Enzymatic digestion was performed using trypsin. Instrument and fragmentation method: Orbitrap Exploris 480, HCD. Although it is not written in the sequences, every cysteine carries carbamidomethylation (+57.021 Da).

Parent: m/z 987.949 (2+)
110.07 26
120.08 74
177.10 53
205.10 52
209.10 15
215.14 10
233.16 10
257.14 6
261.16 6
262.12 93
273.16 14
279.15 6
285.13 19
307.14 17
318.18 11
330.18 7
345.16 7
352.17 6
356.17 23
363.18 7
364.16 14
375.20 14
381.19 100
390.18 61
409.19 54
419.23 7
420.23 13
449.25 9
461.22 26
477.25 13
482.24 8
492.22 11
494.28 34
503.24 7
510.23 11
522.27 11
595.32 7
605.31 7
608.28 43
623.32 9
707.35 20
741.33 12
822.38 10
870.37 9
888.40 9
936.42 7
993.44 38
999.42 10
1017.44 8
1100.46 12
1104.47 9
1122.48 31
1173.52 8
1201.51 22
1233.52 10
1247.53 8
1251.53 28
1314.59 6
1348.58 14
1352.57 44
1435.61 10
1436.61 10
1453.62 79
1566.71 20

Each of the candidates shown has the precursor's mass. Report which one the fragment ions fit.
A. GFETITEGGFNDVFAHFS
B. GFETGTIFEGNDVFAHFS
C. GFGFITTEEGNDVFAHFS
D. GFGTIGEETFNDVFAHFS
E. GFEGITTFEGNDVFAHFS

C
For the b and y ions, the match counts are 7 for A, 9 for B, 17 for C, 8 for D and 9 for E.

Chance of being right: 0.99
Annotated peaks:
110.07,immonium H
120.08,immonium F
177.10,a2
205.10,b2
209.10,internal AH
215.14,internal IT
233.16,internal FI-CO
257.14,internal HF-CO
261.16,internal FI
262.12,b3
285.13,internal HF
318.18,internal GFI
352.17,internal FGF
356.17,internal FAH
381.19,a4
390.18,y3
409.19,b4
419.23,internal GFIT
461.22,y4
494.28,a5
522.27,b5
595.32,a6
605.31,b6-H2O
608.28,y5
623.32,b6
707.35,y6
822.38,y7
936.42,y8
993.44,y9
1104.47,y10-H2O
1122.48,y10
1233.52,y11-H2O
1251.53,y11
1352.57,y12
1435.61,y13-H2O
1436.61,y13-H2O iso1
1453.62,y13
1566.71,y14